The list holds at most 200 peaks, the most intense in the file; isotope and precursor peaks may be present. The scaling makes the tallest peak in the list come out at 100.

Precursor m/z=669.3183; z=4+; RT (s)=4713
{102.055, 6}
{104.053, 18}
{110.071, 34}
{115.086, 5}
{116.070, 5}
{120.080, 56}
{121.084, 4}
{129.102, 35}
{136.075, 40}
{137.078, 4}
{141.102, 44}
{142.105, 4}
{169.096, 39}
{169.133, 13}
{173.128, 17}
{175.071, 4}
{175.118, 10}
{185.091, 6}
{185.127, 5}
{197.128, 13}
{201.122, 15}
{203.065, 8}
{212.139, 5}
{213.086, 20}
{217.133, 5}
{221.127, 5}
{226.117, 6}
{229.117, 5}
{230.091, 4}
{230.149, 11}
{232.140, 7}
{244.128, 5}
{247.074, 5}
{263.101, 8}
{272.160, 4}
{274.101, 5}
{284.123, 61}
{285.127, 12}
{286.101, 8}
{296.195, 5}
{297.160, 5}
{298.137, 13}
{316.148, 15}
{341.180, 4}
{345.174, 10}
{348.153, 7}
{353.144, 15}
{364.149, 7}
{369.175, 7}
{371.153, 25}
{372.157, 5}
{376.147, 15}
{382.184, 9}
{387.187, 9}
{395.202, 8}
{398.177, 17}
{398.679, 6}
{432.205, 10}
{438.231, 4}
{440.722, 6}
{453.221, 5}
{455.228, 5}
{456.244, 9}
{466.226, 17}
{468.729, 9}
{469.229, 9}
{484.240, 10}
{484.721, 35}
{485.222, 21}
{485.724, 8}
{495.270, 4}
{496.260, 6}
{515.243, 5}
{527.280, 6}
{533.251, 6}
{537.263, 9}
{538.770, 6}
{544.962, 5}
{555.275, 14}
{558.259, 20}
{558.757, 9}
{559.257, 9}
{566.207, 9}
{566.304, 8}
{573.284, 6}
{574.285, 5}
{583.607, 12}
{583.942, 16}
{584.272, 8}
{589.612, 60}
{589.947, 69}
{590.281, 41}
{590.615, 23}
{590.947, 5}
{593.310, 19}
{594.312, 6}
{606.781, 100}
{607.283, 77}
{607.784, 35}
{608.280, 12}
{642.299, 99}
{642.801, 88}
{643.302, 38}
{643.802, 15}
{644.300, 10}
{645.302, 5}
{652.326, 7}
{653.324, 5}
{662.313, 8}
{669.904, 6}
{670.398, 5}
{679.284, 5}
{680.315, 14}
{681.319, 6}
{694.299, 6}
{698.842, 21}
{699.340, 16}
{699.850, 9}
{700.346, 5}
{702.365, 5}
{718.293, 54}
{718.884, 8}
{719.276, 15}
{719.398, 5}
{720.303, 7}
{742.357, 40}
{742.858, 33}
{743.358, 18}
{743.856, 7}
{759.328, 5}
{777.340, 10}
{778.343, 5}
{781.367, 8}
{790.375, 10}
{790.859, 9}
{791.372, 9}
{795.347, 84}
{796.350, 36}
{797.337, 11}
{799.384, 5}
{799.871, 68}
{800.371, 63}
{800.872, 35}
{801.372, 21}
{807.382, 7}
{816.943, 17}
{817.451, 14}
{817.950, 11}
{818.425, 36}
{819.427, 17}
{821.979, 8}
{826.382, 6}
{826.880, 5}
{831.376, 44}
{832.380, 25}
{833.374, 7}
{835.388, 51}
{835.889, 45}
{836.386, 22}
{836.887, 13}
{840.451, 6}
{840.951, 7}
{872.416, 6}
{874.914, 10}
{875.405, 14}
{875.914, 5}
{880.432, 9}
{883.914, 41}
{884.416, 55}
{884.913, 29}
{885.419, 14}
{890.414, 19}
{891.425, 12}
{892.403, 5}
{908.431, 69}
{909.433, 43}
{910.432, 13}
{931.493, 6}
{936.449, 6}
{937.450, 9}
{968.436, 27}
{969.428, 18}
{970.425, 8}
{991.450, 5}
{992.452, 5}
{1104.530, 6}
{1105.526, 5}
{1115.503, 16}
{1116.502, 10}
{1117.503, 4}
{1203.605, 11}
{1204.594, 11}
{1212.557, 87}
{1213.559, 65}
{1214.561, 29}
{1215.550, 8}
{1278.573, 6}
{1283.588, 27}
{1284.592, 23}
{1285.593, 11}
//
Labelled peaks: y1 +R (175.118); y2 +G (232.140); y3 +Y (395.202); y4 +Y (558.259); y5 +C(+57.02) (718.293); y6 +I (831.376); y7 +H (968.436); y7(2+) (484.721); y8 +F (1115.503); y9 +P (1212.557); y9(2+) (606.781); y10 +A (1283.588); y10(2+) (642.299); y11(2+) +I (698.842); y11(3+) (466.226); y12(2+) +S (742.357); y13(2+) +D (799.871); y14(2+) +A (835.388); y15(2+) +P (883.914); y15(3+) (589.612); b2 +TK (230.149); b3 +D (345.174); b4 +S (432.205); b5 +T (533.251); b6 +F (680.315); b7 +D (795.347); b7(2+) (398.177); b8 +L (908.431); b12 (1278.573); y13-H2O(2+) (790.859); y14-H2O(2+) (826.382); y15-H2O(2+) (874.914); y15-NH3(2+) (875.405); b2-H2O (212.139); b5-H2O (515.243); b6-H2O (662.313); b7-H2O (777.340); b8-H2O (890.414); a6 (652.326); a8 (880.432); int PA-CO (141.102); int PA (169.096); int SI-CO (173.128); int DS-CO (175.071); int IA (185.127); int SI (201.122); int DS (203.065); int DL (229.117); int KD (244.128); int FD (263.101); int SIA (272.160); int ADS (274.101); int PAD (284.123); int DSI-H2O (298.137); int DSI (316.148); int TFD (364.149); int PADS (371.153); int PFH (382.184); int ADSI (387.187); int APFH (453.221); int PADSI (484.240); int PFHI (495.270); int PADSIA (555.275); imm H (110.071); imm F (120.080); imm Y (136.075); imm F isotope (121.084); imm Y isotope (137.078); int PA-CO isotope (142.105); int PAD isotope (285.127); int PADS isotope (372.157); b7(2+) isotope (398.679); y7(2+) isotope (485.222); y7(2+) 2nd isotope (485.724); y15(3+) isotope (589.947); y15(3+) 2nd isotope (590.281); y15(3+) 3rd isotope (590.615); y9(2+) isotope (607.283); y9(2+) 2nd isotope (607.784); y9(2+) 3rd isotope (608.280); y10(2+) isotope (642.801); y10(2+) 2nd isotope (643.302); y10(2+) 3rd isotope (643.802); a6 isotope (653.324); b6 isotope (681.319); y11(2+) isotope (699.340); y12(2+) isotope (742.858); y12(2+) 2nd isotope (743.358); y12(2+) 3rd isotope (743.856); b7-H2O isotope (778.343); b7 isotope (796.350); y13(2+) isotope (800.371); y13(2+) 2nd isotope (800.872); y13(2+) 3rd isotope (801.372); y14-H2O(2+) isotope (826.880); y6 isotope (832.380); y14(2+) isotope (835.889); y14(2+) 2nd isotope (836.386); y14(2+) 3rd isotope (836.887); y15-NH3(2+) isotope (875.914); y15(2+) isotope (884.416); y15(2+) 2nd isotope (884.913); y15(2+) 3rd isotope (885.419); b8-H2O isotope (891.425); b8 isotope (909.433); b8 2nd isotope (910.432); y8 isotope (1116.502); y8 2nd isotope (1117.503); y9 isotope (1213.559); y9 2nd isotope (1214.561); y10 isotope (1284.592); y10 2nd isotope (1285.593)
Match: TKDSTFDLPADSIAPFHIC(+57.02)YYGR, 99%
PTMs: carbamidomethylation on C19 | Calculated monoisotopic mass: 2673.2533 Da | Protein's organism: Homo sapiens | Precursor neutral mass: 2673.244 Da | Residues the ladder does not order: T1-K2
Another precursor seems to contribute: MDLEKPNYIVPDYMPVVYDKLPQPPSHR, charge 5, m/z 669.14; its peaks: b2 (247.074); y4 (496.260); y5 (593.310); y7 (818.425); b8 (991.450); b9 (1104.530); b10 (1203.605)

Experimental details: Origin (species): Homo sapiens. Experimental condition: extract: whole proteome; method: triplex SILAC (light/medium/heavy), basic reversed-phase fractionation, Q Exactive; silac mix: light lenalidomide 1 uM, medium lenalidomide 10 uM, heavy DMSO; fraction: 18. The proteins underwent trypsin digestion. Fragmentation | HCD.